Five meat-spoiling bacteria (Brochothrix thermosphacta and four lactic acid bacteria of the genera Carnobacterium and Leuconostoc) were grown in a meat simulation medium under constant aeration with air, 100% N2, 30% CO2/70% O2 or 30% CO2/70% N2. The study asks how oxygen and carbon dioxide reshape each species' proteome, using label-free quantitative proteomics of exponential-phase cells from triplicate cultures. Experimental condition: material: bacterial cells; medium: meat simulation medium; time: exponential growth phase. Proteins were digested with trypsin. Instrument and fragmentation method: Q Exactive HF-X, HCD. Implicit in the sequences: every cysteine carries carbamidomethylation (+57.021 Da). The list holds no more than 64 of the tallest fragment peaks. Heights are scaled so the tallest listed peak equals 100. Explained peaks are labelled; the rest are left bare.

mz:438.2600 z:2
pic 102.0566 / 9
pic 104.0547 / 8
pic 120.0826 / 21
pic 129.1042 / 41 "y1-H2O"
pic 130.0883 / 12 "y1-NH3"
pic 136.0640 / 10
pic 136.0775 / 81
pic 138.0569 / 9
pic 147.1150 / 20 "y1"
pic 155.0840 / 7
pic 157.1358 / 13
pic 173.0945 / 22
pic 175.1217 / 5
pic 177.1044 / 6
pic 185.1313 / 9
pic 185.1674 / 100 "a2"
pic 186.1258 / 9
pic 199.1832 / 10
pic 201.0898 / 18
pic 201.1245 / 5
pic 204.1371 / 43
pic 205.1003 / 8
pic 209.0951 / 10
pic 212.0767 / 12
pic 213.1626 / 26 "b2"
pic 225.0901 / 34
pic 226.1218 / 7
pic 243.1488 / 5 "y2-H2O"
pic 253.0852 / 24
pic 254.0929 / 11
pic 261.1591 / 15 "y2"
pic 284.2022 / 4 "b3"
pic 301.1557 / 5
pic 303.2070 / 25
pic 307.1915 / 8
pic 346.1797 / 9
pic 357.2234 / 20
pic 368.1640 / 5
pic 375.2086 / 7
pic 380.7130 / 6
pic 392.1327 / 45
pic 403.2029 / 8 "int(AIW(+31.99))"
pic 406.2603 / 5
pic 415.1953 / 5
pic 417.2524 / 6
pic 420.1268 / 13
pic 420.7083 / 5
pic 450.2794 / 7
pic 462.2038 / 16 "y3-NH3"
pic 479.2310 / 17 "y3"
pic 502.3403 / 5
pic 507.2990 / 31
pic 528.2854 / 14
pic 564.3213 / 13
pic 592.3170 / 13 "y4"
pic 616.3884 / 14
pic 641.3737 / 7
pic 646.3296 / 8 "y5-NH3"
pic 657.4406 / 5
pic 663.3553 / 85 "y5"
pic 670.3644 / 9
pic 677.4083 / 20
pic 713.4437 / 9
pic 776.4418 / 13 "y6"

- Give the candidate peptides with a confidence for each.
  VIAIW(+31.99)NK
Posterior probability: 90%

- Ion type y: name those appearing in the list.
  y1, y2, y3, y4, y5 and y6.

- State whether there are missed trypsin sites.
  Zero.